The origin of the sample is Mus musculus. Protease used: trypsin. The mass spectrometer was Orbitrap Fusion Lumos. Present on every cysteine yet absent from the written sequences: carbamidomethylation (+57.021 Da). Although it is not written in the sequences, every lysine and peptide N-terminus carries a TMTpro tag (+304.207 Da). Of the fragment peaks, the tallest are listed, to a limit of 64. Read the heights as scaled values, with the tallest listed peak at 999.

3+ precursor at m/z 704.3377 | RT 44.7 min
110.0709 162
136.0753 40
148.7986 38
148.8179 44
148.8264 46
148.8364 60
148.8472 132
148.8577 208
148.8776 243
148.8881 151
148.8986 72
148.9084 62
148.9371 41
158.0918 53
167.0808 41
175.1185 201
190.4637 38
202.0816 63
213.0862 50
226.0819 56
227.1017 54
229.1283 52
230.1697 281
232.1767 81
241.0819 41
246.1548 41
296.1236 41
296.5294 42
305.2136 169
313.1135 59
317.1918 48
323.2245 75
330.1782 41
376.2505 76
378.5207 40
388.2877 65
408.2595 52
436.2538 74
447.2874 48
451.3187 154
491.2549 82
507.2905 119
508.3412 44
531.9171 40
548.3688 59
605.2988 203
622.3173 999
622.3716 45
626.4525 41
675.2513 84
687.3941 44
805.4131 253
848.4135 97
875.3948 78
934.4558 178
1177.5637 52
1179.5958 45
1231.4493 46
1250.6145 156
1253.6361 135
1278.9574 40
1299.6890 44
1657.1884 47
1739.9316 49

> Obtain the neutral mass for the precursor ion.
That works out to 2109.991 Da: (m/z − 1.00728) × 3.

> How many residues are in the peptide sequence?
17 residues long.

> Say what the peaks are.
158.09 y1-NH3
175.12 y1
229.13 y2-NH3
246.15 y2
305.21 whole tag
317.19 y3
408.26 a1
436.25 b1
491.25 y5
507.29 b2
605.30 y6
622.32 b3
805.41 y8
848.41 b5
934.46 y9

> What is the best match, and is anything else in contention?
{"MADPESNQETVNSSAAR": 0.99}